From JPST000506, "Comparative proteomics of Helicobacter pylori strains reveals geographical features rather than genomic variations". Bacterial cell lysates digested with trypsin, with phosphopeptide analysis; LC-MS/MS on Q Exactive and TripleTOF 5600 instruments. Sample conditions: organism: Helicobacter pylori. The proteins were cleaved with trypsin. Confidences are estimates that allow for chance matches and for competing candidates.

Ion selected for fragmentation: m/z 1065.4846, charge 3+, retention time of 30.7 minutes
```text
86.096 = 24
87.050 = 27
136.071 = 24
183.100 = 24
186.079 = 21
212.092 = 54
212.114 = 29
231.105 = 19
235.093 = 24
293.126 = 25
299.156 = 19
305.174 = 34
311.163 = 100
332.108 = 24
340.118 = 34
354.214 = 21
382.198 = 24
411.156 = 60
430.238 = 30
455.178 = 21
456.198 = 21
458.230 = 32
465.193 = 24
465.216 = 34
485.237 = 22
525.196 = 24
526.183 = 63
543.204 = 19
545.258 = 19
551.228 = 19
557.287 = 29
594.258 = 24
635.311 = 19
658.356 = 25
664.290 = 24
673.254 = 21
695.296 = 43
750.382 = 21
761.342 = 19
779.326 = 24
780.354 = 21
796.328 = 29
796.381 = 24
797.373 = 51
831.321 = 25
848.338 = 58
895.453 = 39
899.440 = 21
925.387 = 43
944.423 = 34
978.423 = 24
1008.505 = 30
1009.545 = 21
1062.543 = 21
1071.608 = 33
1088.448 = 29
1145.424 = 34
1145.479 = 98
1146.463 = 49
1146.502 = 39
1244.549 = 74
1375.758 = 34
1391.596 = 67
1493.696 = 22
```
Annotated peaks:
| m/z | ion |
|---|---|
| 1145.479 | y10+ |
| 1244.549 | y11+ |
| 1391.596 | y12+ |
| 526.183 | b5-NH3+ |
| 411.156 | b4-NH3+ |
| 848.338 | b8+ |
| 695.296 | y6+ |
| 925.387 | y8+ |
| 465.216 | y4+ |
| 944.423 | b9-NH3+ |
| 1088.448 | y9+ |
| 831.321 | b8-NH3+ |
| 594.258 | y5+ |
| 86.096 | immonium L/I |
| 779.326 | y7-NH3+ |
| 525.196 | b5-H2O+ |
| 1493.696 | b14+ |
| 673.254 | b6-NH3+ |
Possible identities:
  QNNADFSAILNAYAPNVFVGYETTEC[Carbamidomethyl]SAK (prob. 90%)
Modifications: carbamidomethylation on C26
Elemental formula: C140H208N36O48S
Monoisotopic mass: 3193.4662 Da
Precursor error: -10.7 ppm
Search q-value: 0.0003
Source protein: Alanine--tRNA ligase (alaS, P56452)
Residues: 431-459
Observed mass: 3193.432 Da